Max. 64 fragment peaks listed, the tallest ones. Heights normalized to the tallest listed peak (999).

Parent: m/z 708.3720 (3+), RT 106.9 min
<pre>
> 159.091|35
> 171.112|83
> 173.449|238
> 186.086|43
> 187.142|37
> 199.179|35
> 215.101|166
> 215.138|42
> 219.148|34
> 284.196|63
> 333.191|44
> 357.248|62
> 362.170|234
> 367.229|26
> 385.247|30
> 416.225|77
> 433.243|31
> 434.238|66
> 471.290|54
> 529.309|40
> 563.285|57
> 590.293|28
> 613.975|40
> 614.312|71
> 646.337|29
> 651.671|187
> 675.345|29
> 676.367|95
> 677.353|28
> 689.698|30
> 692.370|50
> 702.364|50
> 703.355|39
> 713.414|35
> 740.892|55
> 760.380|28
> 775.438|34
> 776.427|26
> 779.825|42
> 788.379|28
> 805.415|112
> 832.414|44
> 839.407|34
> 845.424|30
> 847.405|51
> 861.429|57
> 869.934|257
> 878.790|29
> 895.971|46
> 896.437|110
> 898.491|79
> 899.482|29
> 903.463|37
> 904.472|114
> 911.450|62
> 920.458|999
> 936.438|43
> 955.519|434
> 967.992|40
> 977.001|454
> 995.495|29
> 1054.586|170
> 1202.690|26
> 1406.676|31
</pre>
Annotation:
- Imm-W, 159.091
- b2, 171.112
- internal IT-CO, 187.142
- internal IT, 215.138
- b3, 284.196
- y2, 333.191
- a4, 357.248
- b4-H2O, 367.229
- b4, 385.247
- y3-H2O, 416.225
- y3, 434.238
- y4, 563.285
- y14+++, 613.975
- y14+++ M+1, 614.312
- y15+++, 651.671
- y5, 676.367
- parent-H2O+++, 702.364
- y11++, 740.892
- y6, 775.438
- y12++, 805.415
- b14++, 845.424
- y13-NH3++, 861.429
- y13++, 869.934
- b15++, 895.971
- y7, 904.472
- b8-NH3, 911.450
- y14++, 920.458
- y15-H2O++, 967.992
- y15++, 977.001
Peptide: GLITEEERYKEVIETWK, probability 99%
Mods: none
Chemical formula: C96H151N23O31
Precursor error: -0.2 ppm
Explained intensity: 58%
Cleavages seen: 11 of 16
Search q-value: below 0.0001

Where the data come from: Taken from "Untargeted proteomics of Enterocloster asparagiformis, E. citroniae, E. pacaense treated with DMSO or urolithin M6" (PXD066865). Proteolysis: trypsin. The mass spectrometer used for acquisition was Orbitrap Fusion.